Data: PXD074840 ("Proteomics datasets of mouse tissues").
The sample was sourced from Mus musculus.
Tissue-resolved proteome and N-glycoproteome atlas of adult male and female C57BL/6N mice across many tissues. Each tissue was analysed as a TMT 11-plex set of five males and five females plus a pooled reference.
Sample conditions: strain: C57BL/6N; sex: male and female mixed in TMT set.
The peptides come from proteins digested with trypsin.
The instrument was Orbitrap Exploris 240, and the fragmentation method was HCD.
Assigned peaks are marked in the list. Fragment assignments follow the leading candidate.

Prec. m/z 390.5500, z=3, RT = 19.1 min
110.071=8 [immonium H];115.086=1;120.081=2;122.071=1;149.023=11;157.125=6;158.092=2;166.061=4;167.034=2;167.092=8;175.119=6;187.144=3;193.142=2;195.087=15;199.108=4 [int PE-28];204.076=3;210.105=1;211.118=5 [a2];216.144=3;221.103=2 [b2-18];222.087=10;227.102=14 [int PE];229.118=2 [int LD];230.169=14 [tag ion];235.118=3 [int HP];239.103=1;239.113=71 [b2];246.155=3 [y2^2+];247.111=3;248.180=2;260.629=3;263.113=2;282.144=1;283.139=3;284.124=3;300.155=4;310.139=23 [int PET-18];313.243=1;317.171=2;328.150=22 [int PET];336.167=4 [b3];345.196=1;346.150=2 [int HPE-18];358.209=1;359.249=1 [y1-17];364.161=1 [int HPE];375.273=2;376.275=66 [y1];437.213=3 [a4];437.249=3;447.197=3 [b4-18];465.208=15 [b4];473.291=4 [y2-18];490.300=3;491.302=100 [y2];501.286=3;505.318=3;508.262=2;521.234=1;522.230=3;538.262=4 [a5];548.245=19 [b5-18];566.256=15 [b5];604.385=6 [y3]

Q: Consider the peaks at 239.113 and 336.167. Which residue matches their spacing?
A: Spacing 97.054 -> proline (P), residue mass 97.053.

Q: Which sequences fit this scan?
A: THPETLDK(tmt)
Probability: 99%

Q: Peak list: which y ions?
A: y1, y2 and y3.